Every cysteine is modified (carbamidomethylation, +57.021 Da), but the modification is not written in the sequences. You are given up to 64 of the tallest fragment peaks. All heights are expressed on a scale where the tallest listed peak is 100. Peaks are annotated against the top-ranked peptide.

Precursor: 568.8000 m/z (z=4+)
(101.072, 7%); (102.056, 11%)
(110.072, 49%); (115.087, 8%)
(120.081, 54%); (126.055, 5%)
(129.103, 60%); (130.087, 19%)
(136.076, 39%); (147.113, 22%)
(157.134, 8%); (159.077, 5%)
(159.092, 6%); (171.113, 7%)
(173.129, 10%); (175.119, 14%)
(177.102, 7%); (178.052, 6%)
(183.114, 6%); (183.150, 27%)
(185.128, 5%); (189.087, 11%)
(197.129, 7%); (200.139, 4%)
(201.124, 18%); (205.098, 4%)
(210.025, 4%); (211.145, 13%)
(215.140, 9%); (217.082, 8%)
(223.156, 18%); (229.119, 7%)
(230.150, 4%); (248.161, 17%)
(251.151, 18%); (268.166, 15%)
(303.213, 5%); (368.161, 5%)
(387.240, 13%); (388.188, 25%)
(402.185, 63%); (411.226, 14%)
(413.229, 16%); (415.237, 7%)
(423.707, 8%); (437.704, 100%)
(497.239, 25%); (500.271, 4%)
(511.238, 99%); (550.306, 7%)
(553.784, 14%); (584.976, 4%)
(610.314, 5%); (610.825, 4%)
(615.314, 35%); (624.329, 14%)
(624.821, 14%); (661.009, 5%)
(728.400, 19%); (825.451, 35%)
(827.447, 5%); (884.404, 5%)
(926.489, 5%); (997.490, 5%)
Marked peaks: y1 +K (147.113), y2 +T (248.161), y3 +Y (411.226), y5 +GF (615.314), y6 +L (728.400), y7 +P (825.451), y7²⁺ (413.229), b2 +HI (251.151), b7²⁺ (402.185), b8²⁺ +A (437.704), b9²⁺ +F (511.238), y1-H2O (129.103), y1-NH3 (130.087), y2-H2O (230.150), a2 (223.156), int(TG) (159.077), int(LG) (171.113), int(VT-CO) (173.129), int(GF-CO) (177.102), int(VT-H2O) (183.114), int(PL-CO) (183.150), int(VT) (201.124), int(GF) (205.098), int(PL) (211.145), int(PLG) (268.166), int(GFY) (368.161), int(PLGF) (415.237), immonium H (110.072), immonium F (120.081), immonium Y (136.076)
Rank 1: HICTGPHAFLLVTPLGFYTK (90%)
Share of listed intensity explained: 74%; Backbone bonds with an ion: 10 of 19; Source protein: GTPase IMAP family member 8 (GIMAP8, Q8ND71); Protein positions: 319-338; Observed mass: 2271.171 Da

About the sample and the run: The biological material was derived from Homo sapiens. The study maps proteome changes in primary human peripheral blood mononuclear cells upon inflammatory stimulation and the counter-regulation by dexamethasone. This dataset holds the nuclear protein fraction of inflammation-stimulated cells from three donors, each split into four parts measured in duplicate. Conditions of this sample: material: peripheral blood mononuclear cells; treatment: inflammatory stimulation; extract: nuclear proteins; method: Q Exactive LC-MS/MS. Enzyme: trypsin. The fragments were produced by HCD.